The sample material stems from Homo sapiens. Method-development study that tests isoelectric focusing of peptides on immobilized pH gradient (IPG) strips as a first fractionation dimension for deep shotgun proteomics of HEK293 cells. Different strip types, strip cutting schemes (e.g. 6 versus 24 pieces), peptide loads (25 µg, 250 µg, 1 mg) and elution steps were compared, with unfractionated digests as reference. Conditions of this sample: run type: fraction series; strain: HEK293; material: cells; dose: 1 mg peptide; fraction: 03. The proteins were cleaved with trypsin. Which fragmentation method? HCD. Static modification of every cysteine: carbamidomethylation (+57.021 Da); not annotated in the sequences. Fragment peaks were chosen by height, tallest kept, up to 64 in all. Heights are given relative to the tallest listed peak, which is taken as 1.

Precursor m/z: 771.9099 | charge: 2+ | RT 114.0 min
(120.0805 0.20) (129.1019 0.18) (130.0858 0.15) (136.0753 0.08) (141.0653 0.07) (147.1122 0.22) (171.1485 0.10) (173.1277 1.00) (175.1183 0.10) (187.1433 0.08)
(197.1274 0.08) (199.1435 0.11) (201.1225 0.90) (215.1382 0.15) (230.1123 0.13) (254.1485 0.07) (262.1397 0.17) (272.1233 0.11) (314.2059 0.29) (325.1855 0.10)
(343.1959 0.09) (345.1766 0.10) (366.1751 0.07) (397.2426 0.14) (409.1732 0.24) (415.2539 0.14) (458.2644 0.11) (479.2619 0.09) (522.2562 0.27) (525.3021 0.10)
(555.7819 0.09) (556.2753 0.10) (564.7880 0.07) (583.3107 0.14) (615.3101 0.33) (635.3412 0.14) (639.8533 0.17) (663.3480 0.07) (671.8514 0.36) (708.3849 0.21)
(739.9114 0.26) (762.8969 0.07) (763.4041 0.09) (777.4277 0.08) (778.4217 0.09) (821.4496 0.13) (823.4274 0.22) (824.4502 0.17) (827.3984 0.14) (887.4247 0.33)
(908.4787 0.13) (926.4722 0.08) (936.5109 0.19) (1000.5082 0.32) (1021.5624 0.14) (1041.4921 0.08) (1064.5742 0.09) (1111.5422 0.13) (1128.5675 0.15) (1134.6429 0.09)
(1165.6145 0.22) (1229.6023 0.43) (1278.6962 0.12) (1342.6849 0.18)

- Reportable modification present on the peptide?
  Yes - oxidation on M11.

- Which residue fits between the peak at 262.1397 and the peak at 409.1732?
  The gap amounts to 147.0335; the matching residue is methionine (M) with oxidation at residue mass 147.0354.

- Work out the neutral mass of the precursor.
  Result 1541.805 Da; calc: (m/z − 1.00728) × 2.

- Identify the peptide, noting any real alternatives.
  SILTQIDHILM(ox)DK
Confidence in the match: almost certain, 99%

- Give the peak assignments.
  a2: 173.1277
b2: 201.1225
y10: 1229.6023
y11^2: 671.8514
y7: 887.4247
y10^2: 615.3101
y8: 1000.5082
b3: 314.2059
y4: 522.2562
p-64^2: 739.9114
y3: 409.1732
y7-64: 823.4274
y10-64: 1165.6145
y1: 147.1122
y8-64: 936.5109
y1-18: 129.1019
y11: 1342.6849
y2: 262.1397
y11-64^2: 639.8533
y9: 1128.5675
internal LT: 215.1382
y1-17: 130.0858
b4: 415.2539
y10-64^2: 583.3107
b4-18: 397.2426
y5: 635.3412
b9: 1021.5624
b8: 908.4787
y9-17: 1111.5422
internal TQ: 230.1123
y11-64: 1278.6962
internal LTQ-18: 325.1855
y3-64: 345.1766
y9-17^2: 556.2753
b5-18: 525.3021
internal LTQ: 343.1959
b10: 1134.6429
p-18^2 isotope: 763.4041
y9-64: 1064.5742
y9-18^2: 555.7819
internal IDHI: 479.2619
internal LT-18: 197.1274
internal LT-28: 187.1433
y9^2: 564.7880
p-18^2: 762.8969
internal IDH: 366.1751

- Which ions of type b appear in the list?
  b2, b3, b4, b8, b9 and b10.

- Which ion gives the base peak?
  m/z: 173.1277 | Ion: a2 | Description: the first 2 residues (SI), charge 1+, minus CO